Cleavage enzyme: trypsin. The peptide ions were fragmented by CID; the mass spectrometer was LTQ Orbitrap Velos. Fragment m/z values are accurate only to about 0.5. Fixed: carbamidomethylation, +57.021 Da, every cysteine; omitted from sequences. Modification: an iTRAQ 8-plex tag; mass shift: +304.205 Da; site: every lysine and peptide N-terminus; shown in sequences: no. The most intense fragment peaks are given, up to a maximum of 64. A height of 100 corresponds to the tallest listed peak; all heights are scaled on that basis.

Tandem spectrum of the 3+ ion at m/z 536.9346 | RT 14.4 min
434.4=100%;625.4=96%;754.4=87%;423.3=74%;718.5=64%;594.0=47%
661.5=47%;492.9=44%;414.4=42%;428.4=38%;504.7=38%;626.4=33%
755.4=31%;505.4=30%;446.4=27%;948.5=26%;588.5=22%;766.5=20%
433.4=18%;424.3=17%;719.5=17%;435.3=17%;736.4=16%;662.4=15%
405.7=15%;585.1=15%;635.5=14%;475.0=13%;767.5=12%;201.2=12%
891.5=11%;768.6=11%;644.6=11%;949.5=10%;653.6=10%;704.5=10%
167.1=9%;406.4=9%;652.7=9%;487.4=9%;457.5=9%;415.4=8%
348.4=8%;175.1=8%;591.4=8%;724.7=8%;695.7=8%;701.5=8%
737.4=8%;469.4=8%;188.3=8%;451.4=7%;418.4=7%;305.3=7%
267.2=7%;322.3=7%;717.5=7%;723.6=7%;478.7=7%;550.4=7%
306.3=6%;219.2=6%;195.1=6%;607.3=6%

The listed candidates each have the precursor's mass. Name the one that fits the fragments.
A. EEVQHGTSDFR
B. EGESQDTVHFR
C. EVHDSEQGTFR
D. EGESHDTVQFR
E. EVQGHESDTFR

E, peptide EVQGHESDTFR.

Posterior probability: 0.99
Assigned peaks:
175.1	y1
267.2	b2++
322.3	y2
423.3	y3
424.3	y3 isotope
428.4	b5++
434.4	b1
435.3	b1 isotope
446.4	y7++
475.0	y8++
492.9	b6++
505.4	a2
585.1	b8-H2O++
588.5	y10++
594.0	b8++
607.3	y5-H2O
625.4	y5
626.4	y5 isotope
635.5	b9-H2O++
644.6	b9++
661.5	b3
662.4	b3 isotope
701.5	b4-NH3
718.5	b4
719.5	b4 isotope
736.4	y6-H2O
754.4	y6
755.4	y6 isotope
891.5	y7
948.5	y8
949.5	y8 isotope